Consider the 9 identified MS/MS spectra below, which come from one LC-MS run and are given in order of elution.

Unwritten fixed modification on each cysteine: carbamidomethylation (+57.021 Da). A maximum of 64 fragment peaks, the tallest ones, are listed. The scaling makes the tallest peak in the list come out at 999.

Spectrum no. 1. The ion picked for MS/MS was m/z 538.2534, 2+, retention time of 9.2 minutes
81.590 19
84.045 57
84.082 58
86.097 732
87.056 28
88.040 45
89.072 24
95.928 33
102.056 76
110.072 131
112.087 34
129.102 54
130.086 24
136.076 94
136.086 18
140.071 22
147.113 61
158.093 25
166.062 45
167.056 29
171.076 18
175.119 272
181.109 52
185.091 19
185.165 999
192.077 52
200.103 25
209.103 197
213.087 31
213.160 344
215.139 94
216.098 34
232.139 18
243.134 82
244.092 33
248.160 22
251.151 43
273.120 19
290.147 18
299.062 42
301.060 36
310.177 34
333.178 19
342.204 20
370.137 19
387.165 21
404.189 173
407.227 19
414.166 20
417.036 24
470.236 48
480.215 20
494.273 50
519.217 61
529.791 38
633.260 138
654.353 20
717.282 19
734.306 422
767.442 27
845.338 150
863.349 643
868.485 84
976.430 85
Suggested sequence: VLETNDNDR - confident
Labelled peaks: y1 = 175.12, y2 = 290.15, y3 = 404.19, y4 = 519.22, y5 = 633.26, y6 = 734.31, y7 = 863.35, y8 = 976.43, b2 = 213.16, b3 = 342.20, y1-NH3 = 158.09, y2-NH3 = 273.12, y3-NH3 = 387.17, y6-NH3 = 717.28, y7-H2O = 845.34, a2 = 185.17, internal LE-CO = 215.14, internal TN = 216.10, internal LE = 243.13, imm(E-H2O) = 84.05, imm(L/I) = 86.10, imm(N) = 87.06, imm(D) = 88.04, imm(E) = 102.06, imm(R-NH3) = 112.09

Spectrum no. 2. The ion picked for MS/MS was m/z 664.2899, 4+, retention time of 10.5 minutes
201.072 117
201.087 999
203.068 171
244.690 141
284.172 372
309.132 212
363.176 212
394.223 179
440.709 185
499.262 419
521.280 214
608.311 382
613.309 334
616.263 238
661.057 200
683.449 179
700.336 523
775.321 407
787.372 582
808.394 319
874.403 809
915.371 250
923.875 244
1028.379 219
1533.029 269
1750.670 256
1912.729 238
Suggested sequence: AELNGHVSPSNSDDNNESSSNSQHK - fairly confident
Labelled peaks: y2 = 284.17, y4 = 499.26, y5 = 613.31, y6 = 700.34, y7 = 787.37, y8 = 874.40, y11^2 = 616.26, y17^2 = 923.88, b2 = 201.09, b8 = 808.39, y3-H2O = 394.22, y17-NH3^2 = 915.37, internal SD = 203.07, internal NGH = 309.13

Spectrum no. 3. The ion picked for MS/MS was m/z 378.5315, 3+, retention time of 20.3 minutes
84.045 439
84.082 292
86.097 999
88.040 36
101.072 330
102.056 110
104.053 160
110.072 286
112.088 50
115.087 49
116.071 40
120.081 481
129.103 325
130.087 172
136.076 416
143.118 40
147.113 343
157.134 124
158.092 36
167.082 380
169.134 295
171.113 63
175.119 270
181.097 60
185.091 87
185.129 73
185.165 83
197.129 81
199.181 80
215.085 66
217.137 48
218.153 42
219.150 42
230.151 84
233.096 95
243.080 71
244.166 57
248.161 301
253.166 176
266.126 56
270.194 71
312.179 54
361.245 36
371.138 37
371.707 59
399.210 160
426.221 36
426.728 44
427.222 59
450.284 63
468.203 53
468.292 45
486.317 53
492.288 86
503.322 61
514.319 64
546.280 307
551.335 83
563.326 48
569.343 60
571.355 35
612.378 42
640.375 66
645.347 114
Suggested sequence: AHGMAYAALTK - confident
Labelled peaks: y1 = 147.11, y2 = 248.16, y3 = 361.25, y5 = 503.32, b3 = 266.13, b5 = 468.20, y1-H2O = 129.10, y1-NH3 = 130.09, y2-H2O = 230.15, y2-NH3^2 = 116.07, y8-NH3^2 = 426.22, imm(K-NH3) = 84.08, imm(L/I) = 86.10, imm(M) = 104.05, imm(H) = 110.07, imm(Y) = 136.08
Looks chimeric with: LRPTTALMTK (3+, m/z 377.89): b2 = 270.19, b4 = 468.29, y4 = 492.29, y5 = 563.33, b5 = 569.34, b6 = 640.38

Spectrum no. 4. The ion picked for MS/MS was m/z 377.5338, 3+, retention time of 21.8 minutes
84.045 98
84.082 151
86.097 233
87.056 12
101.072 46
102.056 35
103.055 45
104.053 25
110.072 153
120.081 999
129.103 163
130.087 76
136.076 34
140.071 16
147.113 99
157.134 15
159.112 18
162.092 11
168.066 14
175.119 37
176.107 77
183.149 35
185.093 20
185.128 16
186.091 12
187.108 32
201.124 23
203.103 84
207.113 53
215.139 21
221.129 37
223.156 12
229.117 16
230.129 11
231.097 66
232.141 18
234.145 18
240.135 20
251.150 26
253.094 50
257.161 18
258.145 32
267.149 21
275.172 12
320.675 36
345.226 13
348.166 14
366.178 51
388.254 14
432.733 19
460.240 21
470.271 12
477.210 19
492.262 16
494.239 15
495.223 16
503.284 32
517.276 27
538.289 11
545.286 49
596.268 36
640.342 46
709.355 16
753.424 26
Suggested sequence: FTELHDIQK - confident
Labelled peaks: y1 = 147.11, y2 = 275.17, y3 = 388.25, y4 = 503.28, y5 = 640.34, y5^2 = 320.68, y6 = 753.42, y8^2 = 492.26, y1-H2O = 129.10, y1-NH3 = 130.09, y2-H2O = 257.16, y2-NH3 = 258.15, y7-H2O^2 = 432.73, a2 = 221.13, internal DI-CO = 201.12, internal TE-CO = 203.10, internal LH-CO = 223.16, internal DI = 229.12, internal TE = 231.10, internal LH = 251.15, internal HD = 253.09, internal LHD = 366.18, internal HDIQ = 494.24, internal ELHD = 495.22, imm(E-H2O) = 84.05, imm(K-NH3) = 84.08, imm(L/I) = 86.10, imm(Q) = 101.07, imm(E) = 102.06, imm(H) = 110.07, imm(F) = 120.08

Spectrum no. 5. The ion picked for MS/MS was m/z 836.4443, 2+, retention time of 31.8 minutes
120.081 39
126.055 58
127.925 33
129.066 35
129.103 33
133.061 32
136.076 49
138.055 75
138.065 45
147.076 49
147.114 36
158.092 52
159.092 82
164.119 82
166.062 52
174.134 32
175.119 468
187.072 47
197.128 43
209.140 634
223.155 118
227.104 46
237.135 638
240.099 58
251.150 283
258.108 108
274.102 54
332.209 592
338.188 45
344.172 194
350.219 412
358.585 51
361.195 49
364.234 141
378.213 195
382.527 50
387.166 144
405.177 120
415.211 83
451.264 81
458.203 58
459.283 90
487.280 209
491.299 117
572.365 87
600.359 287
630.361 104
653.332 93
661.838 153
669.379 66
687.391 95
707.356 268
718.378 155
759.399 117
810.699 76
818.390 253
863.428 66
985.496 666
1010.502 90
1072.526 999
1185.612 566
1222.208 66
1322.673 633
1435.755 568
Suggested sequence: HVIHLSPEEAAAIER - confident
Labelled peaks: y1 = 175.12, y6 = 630.36, y7 = 759.40, y9 = 985.50, y10 = 1072.53, y11 = 1185.61, y12 = 1322.67, y12^2 = 661.84, y13 = 1435.76, y13^2 = 718.38, b2 = 237.14, b3 = 350.22, b4 = 487.28, b5 = 600.36, b6 = 687.39, y1-NH3 = 158.09, y12-NH3^2 = 653.33, b3-H2O = 332.21, b6-H2O = 669.38, a2 = 209.14, a4 = 459.28, a5 = 572.37, internal IH-CO = 223.16, internal PE = 227.10, internal IH = 251.15, internal IHL = 364.23, internal IHLS = 451.26

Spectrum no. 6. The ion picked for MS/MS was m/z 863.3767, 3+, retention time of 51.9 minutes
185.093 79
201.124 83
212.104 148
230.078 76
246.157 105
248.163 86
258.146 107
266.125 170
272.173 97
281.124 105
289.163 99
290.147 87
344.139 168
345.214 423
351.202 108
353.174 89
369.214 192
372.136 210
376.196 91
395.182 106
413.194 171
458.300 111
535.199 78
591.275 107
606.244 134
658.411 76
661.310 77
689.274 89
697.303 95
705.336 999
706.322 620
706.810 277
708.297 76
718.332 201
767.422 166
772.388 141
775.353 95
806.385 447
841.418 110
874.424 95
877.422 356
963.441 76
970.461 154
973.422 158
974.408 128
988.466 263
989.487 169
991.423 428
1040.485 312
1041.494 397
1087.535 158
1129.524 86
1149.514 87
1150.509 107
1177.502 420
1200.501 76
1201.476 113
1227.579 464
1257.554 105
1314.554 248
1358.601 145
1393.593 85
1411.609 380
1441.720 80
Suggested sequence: HQFFTNSEWPGGCYATPTMSGGR - confident
Labelled peaks: y3 = 289.16, y4 = 376.20, y7 = 705.34, y7^2 = 353.17, y8 = 806.39, y9 = 877.42, y10 = 1040.49, y13 = 1314.55, y14 = 1411.61, b2 = 266.13, b3 = 413.19, b5 = 661.31, b6 = 775.35, b8 = 991.42, b9 = 1177.50, y14-H2O = 1393.59, y14-H2O^2 = 697.30, b3-H2O = 395.18, b8-H2O = 973.42, b8-NH3 = 974.41, a9 = 1149.51, internal PGG = 212.10, internal PGGC = 372.14, internal PGGCY = 535.20, y10 isotope = 1041.49, a9 isotope = 1150.51
Looks chimeric with: LNHLAAFVNDGCSAQDSESLLPTK (3+, m/z 863.09): y2 = 248.16, y3 = 345.21, y4 = 458.30, y6 = 658.41, b7 = 767.42

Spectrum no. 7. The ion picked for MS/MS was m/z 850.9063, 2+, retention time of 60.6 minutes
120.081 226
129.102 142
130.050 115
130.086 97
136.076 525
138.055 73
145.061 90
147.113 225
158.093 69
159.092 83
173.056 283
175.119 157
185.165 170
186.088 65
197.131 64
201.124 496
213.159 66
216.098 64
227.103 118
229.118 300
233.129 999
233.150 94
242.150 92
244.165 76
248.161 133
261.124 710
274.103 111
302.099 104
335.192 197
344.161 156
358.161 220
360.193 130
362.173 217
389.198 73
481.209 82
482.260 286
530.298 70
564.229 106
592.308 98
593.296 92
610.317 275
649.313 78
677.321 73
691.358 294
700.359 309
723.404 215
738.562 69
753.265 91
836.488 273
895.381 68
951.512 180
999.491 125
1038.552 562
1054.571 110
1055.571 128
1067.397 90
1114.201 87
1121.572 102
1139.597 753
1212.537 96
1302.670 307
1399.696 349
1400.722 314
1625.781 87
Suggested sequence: DGEPYTSDLLQFSTK - confident
Labelled peaks: y1 = 147.11, y2 = 248.16, y3 = 335.19, y4 = 482.26, y5 = 610.32, y6 = 723.40, y7 = 836.49, y8 = 951.51, y9 = 1038.55, y10 = 1139.60, y11 = 1302.67, y12 = 1399.70, y12^2 = 700.36, b2 = 173.06, b3 = 302.10, y1-H2O = 129.10, y1-NH3 = 130.09, y5-H2O = 592.31, y5-NH3 = 593.30, y10-H2O = 1121.57, y12-H2O^2 = 691.36, a2 = 145.06, a3 = 274.10, internal DL-CO = 201.12, internal EP = 227.10, internal DL = 229.12, internal PY-CO = 233.13, internal LQ = 242.15, internal PY = 261.12, internal PYT-H2O = 344.16, internal PYT = 362.17, internal PYTSD = 564.23, imm(F) = 120.08, imm(Y) = 136.08

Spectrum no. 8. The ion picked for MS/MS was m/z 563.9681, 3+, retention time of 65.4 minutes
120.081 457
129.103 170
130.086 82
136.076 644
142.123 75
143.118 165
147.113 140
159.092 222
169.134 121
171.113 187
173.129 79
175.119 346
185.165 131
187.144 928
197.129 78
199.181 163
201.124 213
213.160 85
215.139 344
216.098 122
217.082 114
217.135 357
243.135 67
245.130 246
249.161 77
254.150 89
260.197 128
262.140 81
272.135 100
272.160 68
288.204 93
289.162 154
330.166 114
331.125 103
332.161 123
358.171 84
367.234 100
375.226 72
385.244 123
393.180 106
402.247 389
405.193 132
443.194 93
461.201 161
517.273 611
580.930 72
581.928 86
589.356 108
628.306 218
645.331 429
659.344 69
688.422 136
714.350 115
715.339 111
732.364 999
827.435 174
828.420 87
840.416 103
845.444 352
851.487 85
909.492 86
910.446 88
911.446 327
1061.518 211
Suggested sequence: LGLTPFSELSQDINR - confident
Labelled peaks: y1 = 175.12, y2 = 289.16, y3 = 402.25, y4 = 517.27, y5 = 645.33, y6 = 732.36, y9 = 1061.52, b2 = 171.11, b4 = 385.24, b8 = 845.44, y2-NH3 = 272.14, y5-NH3 = 628.31, y6-H2O = 714.35, y6-NH3 = 715.34, y6-NH3^2 = 358.17, y7-NH3 = 828.42, b4-H2O = 367.23, b8-H2O = 827.44, a2 = 143.12, internal LS-CO = 173.13, internal LT-CO = 187.14, internal LT-H2O = 197.13, internal LS = 201.12, internal LT = 215.14, internal SQ = 216.10, internal SE = 217.08, internal PF-CO = 217.14, internal EL = 243.14, internal PF = 245.13, internal GLT-H2O = 254.15, internal GLT = 272.16, internal SEL = 330.17, internal SQD = 331.13, internal PFS = 332.16, internal PFSE = 461.20, imm(F) = 120.08

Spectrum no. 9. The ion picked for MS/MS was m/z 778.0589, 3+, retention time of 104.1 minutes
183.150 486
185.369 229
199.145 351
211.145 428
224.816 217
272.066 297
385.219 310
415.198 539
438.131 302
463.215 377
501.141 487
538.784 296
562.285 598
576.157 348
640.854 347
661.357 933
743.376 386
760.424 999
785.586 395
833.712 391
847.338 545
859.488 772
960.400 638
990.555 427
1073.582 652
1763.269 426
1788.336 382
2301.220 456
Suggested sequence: ECGGDLTNLWLDVVVVVDNSK - fairly confident
Labelled peaks: y4 = 463.22, y5 = 562.29, y6 = 661.36, y7 = 760.42, y8 = 859.49, y10 = 1073.58, b8 = 847.34, b9 = 960.40, b2-H2O = 272.07, b5-H2O = 501.14, internal VV = 199.15, internal WLD = 415.20

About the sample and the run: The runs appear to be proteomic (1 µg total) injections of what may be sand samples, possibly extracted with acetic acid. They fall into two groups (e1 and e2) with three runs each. The protease used was trypsin. For these spectra the fragmentation method was HCD.